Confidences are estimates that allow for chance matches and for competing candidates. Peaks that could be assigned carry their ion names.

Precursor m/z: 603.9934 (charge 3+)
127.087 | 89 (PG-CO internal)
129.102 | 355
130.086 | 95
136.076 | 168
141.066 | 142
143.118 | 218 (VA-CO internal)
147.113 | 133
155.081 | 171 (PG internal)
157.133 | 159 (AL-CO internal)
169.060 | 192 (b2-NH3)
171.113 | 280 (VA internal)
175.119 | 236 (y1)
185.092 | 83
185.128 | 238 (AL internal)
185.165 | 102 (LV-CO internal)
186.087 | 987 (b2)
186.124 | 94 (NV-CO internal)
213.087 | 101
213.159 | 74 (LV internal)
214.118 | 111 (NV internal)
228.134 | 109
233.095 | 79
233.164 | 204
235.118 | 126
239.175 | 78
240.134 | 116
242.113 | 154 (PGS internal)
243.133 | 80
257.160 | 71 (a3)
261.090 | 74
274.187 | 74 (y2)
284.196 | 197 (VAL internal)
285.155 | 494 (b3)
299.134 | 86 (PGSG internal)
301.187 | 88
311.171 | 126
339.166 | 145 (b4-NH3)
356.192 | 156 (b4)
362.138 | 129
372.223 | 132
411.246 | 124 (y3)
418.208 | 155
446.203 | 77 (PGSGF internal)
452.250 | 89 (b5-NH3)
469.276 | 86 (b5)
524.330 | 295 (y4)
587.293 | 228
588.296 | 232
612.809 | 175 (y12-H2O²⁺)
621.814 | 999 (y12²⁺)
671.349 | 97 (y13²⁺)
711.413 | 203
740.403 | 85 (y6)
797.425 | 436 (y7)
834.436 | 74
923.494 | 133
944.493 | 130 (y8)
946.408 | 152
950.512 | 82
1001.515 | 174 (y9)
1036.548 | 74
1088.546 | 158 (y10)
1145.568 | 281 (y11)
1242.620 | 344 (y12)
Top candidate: ANVALVPGSGFGTDIHVR, 0.99
PTMs: none
Elemental formula: C80H128N24O24
Theoretical neutral mass: 1808.9533 Da
Bonds covered: 15 of 17
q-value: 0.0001
From protein: Aminotransferase (Cthe_0755, A3DDG1)
Position in protein: 355-372
Neutral mass: 1808.958 Da
Residues whose order the peaks leave open: A1-N2, T13-D14

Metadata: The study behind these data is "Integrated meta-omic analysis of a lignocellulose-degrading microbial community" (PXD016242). Conditions of this sample: organism: SEM1b microbial consortium (Ruminiclostridium thermocellum, Coprothermobacter proteolyticus, Methanothermobacter thermautotrophicus and others); material: cells from culture; medium: spruce cellulose medium; time: 18 h. enzyme=trypsin. MS2 spectra: HCD, acquired on Q Exactive.